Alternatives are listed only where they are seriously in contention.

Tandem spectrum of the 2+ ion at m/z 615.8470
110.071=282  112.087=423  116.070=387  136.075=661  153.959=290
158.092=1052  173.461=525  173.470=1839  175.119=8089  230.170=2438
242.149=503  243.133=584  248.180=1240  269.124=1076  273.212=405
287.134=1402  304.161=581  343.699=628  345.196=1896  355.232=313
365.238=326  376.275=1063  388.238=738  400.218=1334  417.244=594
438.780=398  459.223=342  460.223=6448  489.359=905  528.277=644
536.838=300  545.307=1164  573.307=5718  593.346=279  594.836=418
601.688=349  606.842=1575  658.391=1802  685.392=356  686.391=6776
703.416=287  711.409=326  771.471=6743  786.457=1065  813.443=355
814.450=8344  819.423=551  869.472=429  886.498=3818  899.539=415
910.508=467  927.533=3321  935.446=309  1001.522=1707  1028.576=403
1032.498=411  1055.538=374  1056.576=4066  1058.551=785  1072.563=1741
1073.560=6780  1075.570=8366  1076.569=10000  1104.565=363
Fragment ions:
- y1+, 175.119
- y2+, 304.161
- y3+, 417.244
- y4+, 545.307
- y5+, 658.391
- y6+, 771.471
- y7+, 886.498
- b1+, 345.196
- b2+, 460.223
- b3+, 573.307
- b4+, 686.391
- b5+, 814.450
- b6+, 927.533
- b7+, 1056.576
- y1-NH3+, 158.092
- y2-NH3+, 287.134
- y3-NH3+, 400.218
- y4-NH3+, 528.277
- y7-NH3+, 869.472
- b6-NH3+, 910.508
- a5+, 786.457
- a6+, 899.539
- a7+, 1028.576
- precursor-H2O++, 606.842
- internal IQ, 242.149
- internal LE, 243.133
- internal IIQ, 355.232
- immonium R-NH3, 112.087
- cleaved tag, 230.170
Candidates:
1) [TMT6plex]-DDIIQLER	confident
Error: -2.0 ppm
Matched intensity: 62%
Cleavages seen: 7 of 7
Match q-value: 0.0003
Source protein: glutamate--tRNA ligase (CTHT_0024950, G0S5P0)
Observed mass: 1229.679 Da

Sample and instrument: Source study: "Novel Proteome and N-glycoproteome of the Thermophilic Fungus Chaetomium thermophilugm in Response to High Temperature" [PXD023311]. The sample was obtained from Thermochaetoides thermophila. Conditions of this sample: strain: CGMCC 3.17990; material: mycelium; medium: CCM medium; time: 3 days growth; temperature: 30, 50 and 55 °C mixed in one TMT set; fraction: 4. The peptides result from digestion with trypsin. The mass spectrometer used was Q Exactive Plus, with HCD as the fragmentation method.